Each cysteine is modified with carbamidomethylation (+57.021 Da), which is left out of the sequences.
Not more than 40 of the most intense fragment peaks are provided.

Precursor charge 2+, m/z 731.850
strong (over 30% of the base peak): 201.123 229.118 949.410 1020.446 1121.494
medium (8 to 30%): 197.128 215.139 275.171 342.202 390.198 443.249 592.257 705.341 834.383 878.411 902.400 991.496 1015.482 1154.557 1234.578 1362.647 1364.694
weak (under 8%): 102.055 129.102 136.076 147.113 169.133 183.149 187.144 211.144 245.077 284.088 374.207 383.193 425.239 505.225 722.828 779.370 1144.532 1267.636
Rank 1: DLITADELSDDGAK
How sure: 99%
PTMs: none
Formula: C60H99N15O27
Calculated mass: 1461.6835 Da
Share of listed intensity explained: 77%
Backbone bonds with an ion: 11 of 13
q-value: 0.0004
Measured neutral mass: 1461.685 Da
Fragment assignments:
* 147.113 = y1+ +K
* 275.171 = y3+ +GA
* 390.198 = y4+ +D
* 505.225 = y5+ +D
* 592.257 = y6+ +S
* 705.341 = y7+ +L
* 834.383 = y8+ +E
* 949.410 = y9+ +D
* 1020.446 = y10+ +A
* 1121.494 = y11+ +T
* 1234.578 = y12+ +I
* 229.118 = b2+ +DL
* 342.202 = b3+ +I
* 443.249 = b4+ +T
* 129.102 = y1-H2O+
* 425.239 = b4-H2O+
* 201.123 = a2+
* 187.144 = int(IT-CO)
* 197.128 = int(IT-H2O)
* 215.139 = int(IT)
* 245.077 = int(DE)
* 102.055 = imm(E)

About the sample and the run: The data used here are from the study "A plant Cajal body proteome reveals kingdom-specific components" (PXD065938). The sample analysed here came from Nicotiana benthamiana. Experimental condition: material: leaf nuclear fractions and isolated Cajal bodies; extract: fluorescence-activated sorted nuclei and particles, crosslink reversed; method: label-free, Orbitrap Exploris 480, top20 HCD; pooled peak list. The protease used was trypsin. The peak lists were processed by MaxQuant, which moves fragments of known charge to their 1+ m/z.